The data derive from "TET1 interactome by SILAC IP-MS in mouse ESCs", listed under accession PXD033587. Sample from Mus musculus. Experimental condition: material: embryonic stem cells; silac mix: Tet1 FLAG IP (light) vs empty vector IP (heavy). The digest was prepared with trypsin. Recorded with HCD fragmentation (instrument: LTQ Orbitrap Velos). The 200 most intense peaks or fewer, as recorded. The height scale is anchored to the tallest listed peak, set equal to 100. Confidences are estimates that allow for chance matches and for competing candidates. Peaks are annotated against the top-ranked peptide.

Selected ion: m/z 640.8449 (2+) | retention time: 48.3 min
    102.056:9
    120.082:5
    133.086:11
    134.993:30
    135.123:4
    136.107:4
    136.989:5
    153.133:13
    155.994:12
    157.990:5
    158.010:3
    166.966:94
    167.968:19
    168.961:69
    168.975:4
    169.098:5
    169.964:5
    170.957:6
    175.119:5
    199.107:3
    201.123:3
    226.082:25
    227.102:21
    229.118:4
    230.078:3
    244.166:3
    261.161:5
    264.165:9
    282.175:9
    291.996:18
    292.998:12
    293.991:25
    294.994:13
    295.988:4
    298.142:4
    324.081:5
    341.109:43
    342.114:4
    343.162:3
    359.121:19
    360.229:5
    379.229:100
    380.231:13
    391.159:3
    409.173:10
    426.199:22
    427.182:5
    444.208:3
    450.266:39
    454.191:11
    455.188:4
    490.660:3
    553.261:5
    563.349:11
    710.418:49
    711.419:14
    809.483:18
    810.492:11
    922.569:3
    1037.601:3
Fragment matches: y(1) (153.133) | y(2) (282.175) | y(3) (379.229) | y(4) (450.266) | y(5) (563.349) | y(6) (710.418) | y(7) (809.483) | y(8) (922.569) | y(9) (1037.601) | b(3) (359.121) | y(1)-H2O (135.123) | y(1)-NH3 (136.107) | y(2)-H2O (264.165) | b(2)-H2O (226.082) | b(3)-H2O (341.109) | b(4)-H2O (454.191) | b(5)-H2O (553.261) | a(1) (102.056) | int. AP (169.098) | int. PE-CO (199.107) | int. DL-CO (201.123) | int. PE (227.102) | int. DL (229.118) | int. ND (230.078) | int. FL (261.161) | int. APE (298.142) | int. NDL (343.162) | int. LVF (360.229) | imm(F) (120.082) | b(3)-H2O isotope (342.114) | y(3) isotope (380.231) | y(6) isotope (711.419) | y(7) isotope (810.492)
Leading candidate: ENDLVFLAPEK(+6.02)
Reliability: 99%
Mods: a heavy SILAC label on K11; Share of listed intensity explained: 55%; From protein: Probable helicase senataxin (Setx, A2AKX3); Location: 1788-1798; Taxon: Mus musculus; Measured neutral mass: 1279.675 Da